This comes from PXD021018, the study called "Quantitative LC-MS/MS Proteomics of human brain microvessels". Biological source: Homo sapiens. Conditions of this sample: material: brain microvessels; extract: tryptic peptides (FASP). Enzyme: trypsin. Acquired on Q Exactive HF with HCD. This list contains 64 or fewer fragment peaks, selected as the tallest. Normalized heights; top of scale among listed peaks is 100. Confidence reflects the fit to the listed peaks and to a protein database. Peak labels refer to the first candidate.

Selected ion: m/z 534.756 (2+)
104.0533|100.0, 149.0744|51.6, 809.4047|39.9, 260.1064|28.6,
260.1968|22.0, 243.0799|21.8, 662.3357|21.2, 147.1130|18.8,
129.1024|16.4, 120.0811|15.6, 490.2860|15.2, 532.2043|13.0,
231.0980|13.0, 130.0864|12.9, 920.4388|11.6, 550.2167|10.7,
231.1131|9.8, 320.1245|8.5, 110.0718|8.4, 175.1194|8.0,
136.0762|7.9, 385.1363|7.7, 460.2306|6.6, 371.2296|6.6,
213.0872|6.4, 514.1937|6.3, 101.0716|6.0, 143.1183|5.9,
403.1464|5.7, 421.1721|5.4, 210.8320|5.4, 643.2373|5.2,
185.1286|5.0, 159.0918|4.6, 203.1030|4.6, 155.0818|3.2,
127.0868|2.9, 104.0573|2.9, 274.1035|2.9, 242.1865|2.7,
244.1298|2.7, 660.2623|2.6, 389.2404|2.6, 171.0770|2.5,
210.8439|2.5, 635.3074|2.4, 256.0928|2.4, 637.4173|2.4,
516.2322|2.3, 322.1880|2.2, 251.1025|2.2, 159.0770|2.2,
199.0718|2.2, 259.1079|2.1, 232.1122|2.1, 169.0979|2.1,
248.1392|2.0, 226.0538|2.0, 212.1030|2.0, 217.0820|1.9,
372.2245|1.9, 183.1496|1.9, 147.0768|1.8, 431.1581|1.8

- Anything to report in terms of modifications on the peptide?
  No, none.

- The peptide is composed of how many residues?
  9 amino acid residues.

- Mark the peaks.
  {"147.1130": "y1 +K", "260.1968": "y2 +I", "389.2404": "y3 +E", "490.2860": "y4 +T", "662.3357": "y6 +GD", "809.4047": "y7 +F", "260.1064": "b2 +MQ", "129.1024": "y1-H2O", "130.0864": "y1-NH3", "242.1865": "y2-H2O", "371.2296": "y3-H2O", "920.4388": "y8-NH3", "460.2306": "y8-H2O²⁺", "243.0799": "b2-NH3", "232.1122": "a2", "199.0718": "internal DT-H2O", "203.1030": "internal TE-CO", "213.0872": "internal TE-H2O", "217.0820": "internal DT", "231.0980": "internal TE", "256.0928": "internal GDT-H2O", "274.1035": "internal GDT", "320.1245": "internal FGD", "403.1464": "internal GDTE", "421.1721": "internal FGDT", "101.0716": "imm. Q", "104.0533": "imm. M", "120.0811": "imm. F"}

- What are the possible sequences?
    MQFGDTEIK, probability 99%

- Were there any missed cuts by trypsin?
  No missed sites.